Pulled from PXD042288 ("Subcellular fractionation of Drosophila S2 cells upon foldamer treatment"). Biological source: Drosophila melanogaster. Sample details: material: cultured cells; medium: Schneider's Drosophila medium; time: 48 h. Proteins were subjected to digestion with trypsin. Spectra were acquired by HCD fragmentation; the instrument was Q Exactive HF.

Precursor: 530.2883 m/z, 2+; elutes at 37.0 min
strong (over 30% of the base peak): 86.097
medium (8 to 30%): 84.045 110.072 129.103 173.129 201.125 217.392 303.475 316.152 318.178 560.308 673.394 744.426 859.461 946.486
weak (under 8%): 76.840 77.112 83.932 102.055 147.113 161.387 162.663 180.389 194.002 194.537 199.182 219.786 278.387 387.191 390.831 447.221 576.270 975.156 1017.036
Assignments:
  147.113 y1
  318.178 y3
  447.221 y4
  560.308 y5
  673.394 y6
  744.426 y7
  859.461 y8
  946.486 y9
  201.125 b2
  316.152 b3
  387.191 b4
  129.103 y1-18
  173.129 a2
  84.045 immonium E-18
  86.097 immonium L/I
  102.055 immonium E
Call: ISDALLENGK
Probability correct: 99%
Chemical formula: C45H78N12O17; Error: +1.2 ppm; Share of listed intensity explained: 66%; Backbone bonds with an ion: 8 of 9; Organism: Drosophila melanogaster; Order taken from the database: N8-G9